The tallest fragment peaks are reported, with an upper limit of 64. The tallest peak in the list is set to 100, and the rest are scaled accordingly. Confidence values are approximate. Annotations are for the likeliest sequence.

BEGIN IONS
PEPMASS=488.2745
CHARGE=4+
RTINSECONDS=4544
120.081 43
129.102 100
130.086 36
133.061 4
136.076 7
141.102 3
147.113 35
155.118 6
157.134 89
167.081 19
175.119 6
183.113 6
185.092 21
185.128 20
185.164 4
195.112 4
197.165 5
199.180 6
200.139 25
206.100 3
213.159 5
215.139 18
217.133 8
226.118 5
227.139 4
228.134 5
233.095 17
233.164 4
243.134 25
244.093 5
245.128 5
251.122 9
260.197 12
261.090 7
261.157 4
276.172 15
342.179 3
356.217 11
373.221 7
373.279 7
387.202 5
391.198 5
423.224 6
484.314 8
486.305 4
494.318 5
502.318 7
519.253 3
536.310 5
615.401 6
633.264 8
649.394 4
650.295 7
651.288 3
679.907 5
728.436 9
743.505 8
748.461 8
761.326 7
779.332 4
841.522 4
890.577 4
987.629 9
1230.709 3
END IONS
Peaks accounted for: y1 +K 147.11; y2 +I 260.20; y3 +L 373.28; y4 +E 502.32; y5 +I 615.40; y6 +K 743.51; y7 +F 890.58; y8 +P 987.63; y8²⁺ 494.32; y10 +DQ 1230.71; y11²⁺ +K 679.91; b2 +AL 185.13; y1-H2O 129.10; y1-NH3 130.09; y4-H2O 484.31; a2 157.13; int IEL 356.22; int PFK 373.22; int FKD 391.20; int PFKI 486.31; int FKDQ 519.25; int PFKIEL 728.44; immonium F 120.08
Plausible peptides:
#1 ALEMFKDQPFKIELIK (prob. 99%)
Mass error: -0.4 ppm
Intensity explained: 58%
Backbone bonds with an ion: 11 of 15
Protein's organism: Treponema denticola
Order not fixed by the main ion series: A1-L2, E3-F5, D7-Q8

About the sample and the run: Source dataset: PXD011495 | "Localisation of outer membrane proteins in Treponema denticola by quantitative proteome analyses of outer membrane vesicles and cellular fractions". This one is from Treponema denticola ATCC 35405. Sample details: strain: ATCC 35405. Proteins were digested with trypsin. Instrument = Q Exactive.